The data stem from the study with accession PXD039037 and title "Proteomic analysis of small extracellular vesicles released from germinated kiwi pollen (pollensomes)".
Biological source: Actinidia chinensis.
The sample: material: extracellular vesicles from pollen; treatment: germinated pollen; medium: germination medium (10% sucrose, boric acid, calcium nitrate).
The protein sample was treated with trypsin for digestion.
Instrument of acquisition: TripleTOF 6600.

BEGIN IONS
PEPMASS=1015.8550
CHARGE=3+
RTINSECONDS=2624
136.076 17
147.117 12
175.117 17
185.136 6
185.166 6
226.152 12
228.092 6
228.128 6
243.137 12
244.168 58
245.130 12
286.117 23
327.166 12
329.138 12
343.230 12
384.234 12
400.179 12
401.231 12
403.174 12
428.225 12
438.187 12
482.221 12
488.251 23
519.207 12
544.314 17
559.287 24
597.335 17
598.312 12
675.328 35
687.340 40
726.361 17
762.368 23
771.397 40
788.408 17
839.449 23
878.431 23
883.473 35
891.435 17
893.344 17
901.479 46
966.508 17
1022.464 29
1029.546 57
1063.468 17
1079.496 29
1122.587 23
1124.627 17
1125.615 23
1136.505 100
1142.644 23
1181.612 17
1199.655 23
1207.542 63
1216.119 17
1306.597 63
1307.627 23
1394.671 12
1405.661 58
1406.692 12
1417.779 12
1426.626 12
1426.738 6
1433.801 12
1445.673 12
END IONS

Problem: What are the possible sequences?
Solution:
1. ATMLAAQTIQLGINDVVVAGGMESMSNVPK: 99%

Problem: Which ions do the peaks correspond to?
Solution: 226.152 y2-H2O; 244.168 y2; 245.130 int(ML); 286.117 b3-H2O; 343.230 y3; 400.179 int(GIND); 488.251 b5; 544.314 y5; 559.287 b6; 687.340 b7; 762.368 y7; 788.408 b8; 883.473 b9-H2O; 891.435 y8; 901.479 b9; 1022.464 y9; 1029.546 b10; 1079.496 y10; 1124.627 b11-H2O; 1125.615 b11-NH3; 1136.505 y11; 1142.644 b11; 1181.612 b12-H2O; 1199.655 b12; 1207.542 y12; 1306.597 y13; 1405.661 y14